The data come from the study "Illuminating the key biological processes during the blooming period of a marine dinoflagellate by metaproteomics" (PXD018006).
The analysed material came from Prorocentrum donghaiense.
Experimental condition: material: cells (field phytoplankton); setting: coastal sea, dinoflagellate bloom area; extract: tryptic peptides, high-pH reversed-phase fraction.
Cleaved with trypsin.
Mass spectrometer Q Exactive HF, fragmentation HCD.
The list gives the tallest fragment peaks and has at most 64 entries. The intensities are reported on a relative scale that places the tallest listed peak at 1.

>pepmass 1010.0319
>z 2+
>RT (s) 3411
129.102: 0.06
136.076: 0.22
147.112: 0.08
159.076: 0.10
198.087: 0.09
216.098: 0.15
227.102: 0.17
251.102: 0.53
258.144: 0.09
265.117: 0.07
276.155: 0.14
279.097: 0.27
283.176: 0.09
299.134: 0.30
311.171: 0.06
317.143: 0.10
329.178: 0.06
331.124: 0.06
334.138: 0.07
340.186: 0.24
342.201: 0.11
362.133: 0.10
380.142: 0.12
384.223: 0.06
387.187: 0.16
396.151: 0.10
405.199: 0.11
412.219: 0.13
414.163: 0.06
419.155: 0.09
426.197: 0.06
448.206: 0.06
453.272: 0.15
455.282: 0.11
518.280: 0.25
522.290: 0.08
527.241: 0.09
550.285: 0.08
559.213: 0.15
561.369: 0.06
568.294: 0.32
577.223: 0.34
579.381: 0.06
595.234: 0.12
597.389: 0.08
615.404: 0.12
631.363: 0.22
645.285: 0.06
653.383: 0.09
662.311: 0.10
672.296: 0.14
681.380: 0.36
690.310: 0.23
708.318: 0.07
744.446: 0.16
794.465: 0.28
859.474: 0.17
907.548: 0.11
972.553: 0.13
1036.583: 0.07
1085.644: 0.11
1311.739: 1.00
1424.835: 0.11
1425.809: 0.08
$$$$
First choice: DYTGGTLPELIDIIIEEK, probability 99%
Theoretical neutral mass: 2018.0460 Da | Error: +1.6 ppm | Matched intensity: 71% | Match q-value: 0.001 | Observed mass: 2018.049 Da | Stretches of unproven order: D1-Y2, G4-T6, P8-E9
Annotated peaks:
mz,ion
129.102,y1-H2O
136.076,imm. Y
147.112,y1
159.076,int. TG
198.087,int. TGG-H2O
216.098,int. TGG
227.102,int. PE
251.102,a2
258.144,y2-H2O
265.117,int. YT
276.155,y2
279.097,b2
317.143,int. TGGT
340.186,int. LPE
342.201,int. LID
362.133,b3-H2O
380.142,b3
387.187,y3-H2O
405.199,y3
419.155,b4-H2O
453.272,int. LPEL
455.282,int. LIDI
518.280,y4
568.294,int. PELID
577.223,b6-H2O
595.234,b6
631.363,y5
681.380,int. PELIDI
690.310,b7-H2O
708.318,b7
744.446,y6
859.474,y7
972.553,y8
1085.644,y9
1311.739,y11
1424.835,y12